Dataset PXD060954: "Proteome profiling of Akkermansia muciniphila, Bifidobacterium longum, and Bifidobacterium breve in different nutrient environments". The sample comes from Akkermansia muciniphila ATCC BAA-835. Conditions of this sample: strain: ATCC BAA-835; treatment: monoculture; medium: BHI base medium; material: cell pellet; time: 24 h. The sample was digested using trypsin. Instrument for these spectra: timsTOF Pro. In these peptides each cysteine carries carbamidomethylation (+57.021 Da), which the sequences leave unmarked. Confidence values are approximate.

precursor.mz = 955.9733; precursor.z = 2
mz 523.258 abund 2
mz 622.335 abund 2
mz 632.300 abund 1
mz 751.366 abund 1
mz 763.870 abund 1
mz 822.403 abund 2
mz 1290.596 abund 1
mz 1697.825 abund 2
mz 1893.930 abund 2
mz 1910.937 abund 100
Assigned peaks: 1910.937 precursor; 622.335 b6; 523.258 b5; 1697.825 y16; 822.403 b8; 632.300 y6; 751.366 b7
Best hit: VNATHVEAMNVIGDVEGR (0.90)
Modifications: none
Monoisotopic mass: 1909.9316 Da
Matched intensity: 96%
From protein: Ribose-phosphate pyrophosphokinase (prs, B2UL20)
Neutral mass: 1909.932 Da
Order not shown by the fragments: V1-N2, A3-H5, M9-I12, G13-R18